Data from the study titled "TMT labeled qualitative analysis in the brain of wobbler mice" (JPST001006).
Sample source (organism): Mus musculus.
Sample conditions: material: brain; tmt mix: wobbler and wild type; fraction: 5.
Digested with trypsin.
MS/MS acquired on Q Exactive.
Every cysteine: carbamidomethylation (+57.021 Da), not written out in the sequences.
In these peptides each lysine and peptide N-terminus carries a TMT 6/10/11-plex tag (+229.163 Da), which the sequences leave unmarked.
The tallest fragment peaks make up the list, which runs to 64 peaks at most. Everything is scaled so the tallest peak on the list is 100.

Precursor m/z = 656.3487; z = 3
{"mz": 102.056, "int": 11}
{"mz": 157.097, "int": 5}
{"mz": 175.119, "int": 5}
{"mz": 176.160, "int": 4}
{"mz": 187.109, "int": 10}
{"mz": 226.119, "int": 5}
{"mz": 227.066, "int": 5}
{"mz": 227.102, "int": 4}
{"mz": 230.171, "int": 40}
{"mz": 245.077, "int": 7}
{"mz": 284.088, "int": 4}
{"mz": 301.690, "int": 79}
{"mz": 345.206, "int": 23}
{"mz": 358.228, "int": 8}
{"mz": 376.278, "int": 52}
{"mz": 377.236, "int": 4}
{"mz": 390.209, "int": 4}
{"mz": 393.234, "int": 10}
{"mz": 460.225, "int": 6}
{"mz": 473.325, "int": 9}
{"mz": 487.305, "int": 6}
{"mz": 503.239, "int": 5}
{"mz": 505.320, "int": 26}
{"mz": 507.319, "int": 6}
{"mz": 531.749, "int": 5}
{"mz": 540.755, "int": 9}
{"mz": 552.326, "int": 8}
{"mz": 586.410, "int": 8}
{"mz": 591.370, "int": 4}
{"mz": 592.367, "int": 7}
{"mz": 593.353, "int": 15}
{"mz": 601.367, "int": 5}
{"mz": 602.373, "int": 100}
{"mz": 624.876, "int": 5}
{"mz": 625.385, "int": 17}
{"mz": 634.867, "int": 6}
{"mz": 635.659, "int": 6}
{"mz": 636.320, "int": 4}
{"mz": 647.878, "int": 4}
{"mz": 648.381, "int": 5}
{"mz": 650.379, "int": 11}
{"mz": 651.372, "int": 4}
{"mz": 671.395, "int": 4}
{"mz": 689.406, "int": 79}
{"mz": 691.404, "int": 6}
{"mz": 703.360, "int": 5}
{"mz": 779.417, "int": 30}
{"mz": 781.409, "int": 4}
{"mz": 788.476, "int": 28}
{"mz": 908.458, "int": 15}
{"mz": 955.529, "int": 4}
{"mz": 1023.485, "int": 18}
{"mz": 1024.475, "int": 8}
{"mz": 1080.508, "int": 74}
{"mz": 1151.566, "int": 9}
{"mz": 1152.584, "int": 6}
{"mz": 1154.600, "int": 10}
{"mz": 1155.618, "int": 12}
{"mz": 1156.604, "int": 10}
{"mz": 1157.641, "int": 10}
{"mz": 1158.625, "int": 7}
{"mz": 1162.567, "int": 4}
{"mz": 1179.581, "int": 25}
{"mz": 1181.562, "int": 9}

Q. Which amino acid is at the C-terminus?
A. K, that is, lysine.

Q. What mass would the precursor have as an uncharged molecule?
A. Multiplying (m/z − 1.00728) by 3 gives a neutral mass of 1966.024 Da.

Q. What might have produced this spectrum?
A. YLSGEEN[Deamidated]GVVSPEK
Reliability: 0.99

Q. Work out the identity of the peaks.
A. Imm-E (102.056), int GV (157.097), int VS (187.109), int EN[Deamidated]-H2O (227.066), int PE (227.102), tag ion (230.171), int EN[Deamidated] (245.077), y3(2+) (301.690), y4(2+) (345.206), y1 (376.278), b1 (393.234), y2-H2O (487.305), y2 (505.320), b3 (593.353), y3 (602.373), b4 (650.379), y4-H2O (671.395), y4 (689.406), b5 (779.417), y5 (788.476), b6 (908.458), b7 (1023.485), b8 (1080.508), b9 (1179.581)

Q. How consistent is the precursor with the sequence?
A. Referenced to the computed m/z of 656.3506, the error is -3.0 ppm.

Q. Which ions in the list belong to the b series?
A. b1, b3, b4, b5, b6, b7, b8 and b9.